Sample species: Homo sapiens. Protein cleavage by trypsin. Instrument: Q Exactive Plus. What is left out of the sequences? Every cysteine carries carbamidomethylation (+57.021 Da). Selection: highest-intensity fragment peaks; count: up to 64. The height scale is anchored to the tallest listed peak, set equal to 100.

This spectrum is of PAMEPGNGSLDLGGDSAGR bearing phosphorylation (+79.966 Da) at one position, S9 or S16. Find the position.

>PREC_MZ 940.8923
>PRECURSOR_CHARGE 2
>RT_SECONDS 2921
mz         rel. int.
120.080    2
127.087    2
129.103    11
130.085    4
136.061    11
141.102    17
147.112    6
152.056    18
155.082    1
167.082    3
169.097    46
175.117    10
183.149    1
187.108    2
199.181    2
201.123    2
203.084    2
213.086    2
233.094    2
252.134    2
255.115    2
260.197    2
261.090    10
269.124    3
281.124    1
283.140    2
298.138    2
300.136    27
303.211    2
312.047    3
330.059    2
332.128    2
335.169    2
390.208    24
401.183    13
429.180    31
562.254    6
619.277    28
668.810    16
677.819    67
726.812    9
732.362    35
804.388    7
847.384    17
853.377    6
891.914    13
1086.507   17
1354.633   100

Fits S9, not S16: y4+ at 390.208, y7+ at 619.277 and y8+ at 732.362. The modification sits at S9, so the peptide is PAMEPGNGS[Phospho]LDLGGDSAGR.

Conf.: 99%
Fragment ions: 175.117 (y1+), 390.208 (y4+), 562.254 (y6+), 619.277 (y7+), 732.362 (y8+), 847.384 (y9+), 726.812 (y15++), 169.097 (b2+), 300.136 (b3+), 429.180 (b4+), 1086.507 (y12-H3PO4+), 1354.633 (y15-H3PO4+), 677.819 (y15-H3PO4++), 141.102 (a2+), 401.183 (a4+), 891.914 (parent-H3PO4++), 127.087 (int. PG-CO), 155.082 (int. PG), 203.084 (int. AM), 233.094 (int. ME-CO), 261.090 (int. ME), 269.124 (int. PGN), 332.128 (int. AME)